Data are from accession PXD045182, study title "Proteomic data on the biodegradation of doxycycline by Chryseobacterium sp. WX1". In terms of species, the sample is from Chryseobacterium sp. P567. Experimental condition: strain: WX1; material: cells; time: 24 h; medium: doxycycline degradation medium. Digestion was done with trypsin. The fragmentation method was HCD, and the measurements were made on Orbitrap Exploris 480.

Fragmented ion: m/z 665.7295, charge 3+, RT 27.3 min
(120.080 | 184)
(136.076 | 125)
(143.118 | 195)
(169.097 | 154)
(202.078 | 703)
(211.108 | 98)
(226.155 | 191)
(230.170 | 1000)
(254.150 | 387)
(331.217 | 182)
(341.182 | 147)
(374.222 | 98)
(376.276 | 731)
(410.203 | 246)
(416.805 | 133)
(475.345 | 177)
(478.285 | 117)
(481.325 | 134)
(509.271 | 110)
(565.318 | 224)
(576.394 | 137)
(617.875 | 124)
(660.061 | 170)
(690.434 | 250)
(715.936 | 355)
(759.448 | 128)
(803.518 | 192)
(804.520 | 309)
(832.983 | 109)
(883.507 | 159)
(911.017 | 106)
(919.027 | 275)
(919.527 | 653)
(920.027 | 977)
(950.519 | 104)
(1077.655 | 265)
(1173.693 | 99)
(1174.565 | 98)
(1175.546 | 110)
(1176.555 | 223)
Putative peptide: [TMT6plex]-TFSPVSGEEVK[TMT6plex]K[TMT6plex]
P(correct): 0.98
Modified residues: a TMT 6/10/11-plex tag on the N-terminus, a TMT 6/10/11-plex tag on K11 and a TMT 6/10/11-plex tag on K12 | Calculated monoisotopic mass: 1994.1657 Da | Mass error: +0.5 ppm | Bonds covered: 7 of 11 | Order taken from the database: P4-V5, S6-E8, V10-K11
Annotated peaks: F immonium = 120.080, whole tag = 230.170, b1 = 331.217, internal PVSG = 341.182, y1 = 376.276, y3^2 = 416.805, b2 = 478.285, y4^2 = 481.325, b3 = 565.318, y7^2 = 617.875, y9^2 = 715.936, y10^2 = 759.448, y11^2 = 832.983